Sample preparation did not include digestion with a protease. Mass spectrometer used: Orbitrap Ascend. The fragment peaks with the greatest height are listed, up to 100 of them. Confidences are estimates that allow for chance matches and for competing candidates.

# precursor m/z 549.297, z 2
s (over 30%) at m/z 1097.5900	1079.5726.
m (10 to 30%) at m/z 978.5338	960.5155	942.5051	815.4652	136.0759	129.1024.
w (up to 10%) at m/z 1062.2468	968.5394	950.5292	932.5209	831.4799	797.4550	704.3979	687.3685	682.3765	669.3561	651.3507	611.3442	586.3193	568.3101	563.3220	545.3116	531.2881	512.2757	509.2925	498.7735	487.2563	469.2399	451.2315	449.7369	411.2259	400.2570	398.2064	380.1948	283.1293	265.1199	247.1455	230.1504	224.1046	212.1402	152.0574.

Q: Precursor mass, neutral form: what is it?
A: First m/z − 1.00728, then × 2: 1096.579 Da.

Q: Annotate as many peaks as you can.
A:
y2+	283.1293
y3+	411.2259
y4+	512.2757
y5+	611.3442
y6+	682.3765
y9+	968.5394
b5+	487.2563
b6+	586.3193
b7+	687.3685
b8+	815.4652
b9+	978.5338
y2-H2O+	265.1199
y9-H2O+	950.5292
b4-H2O+	398.2064
b5-H2O+	469.2399
b6-H2O+	568.3101
b7-H2O+	669.3561
b8-H2O+	797.4550
b9-H2O+	960.5155
precursor+	1097.5900
internal TK-H2O	212.1402
internal TK	230.1504
internal TKAV	400.2570
imm Y	136.0759

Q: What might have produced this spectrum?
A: {"EGTKAVTKYT": "99%"}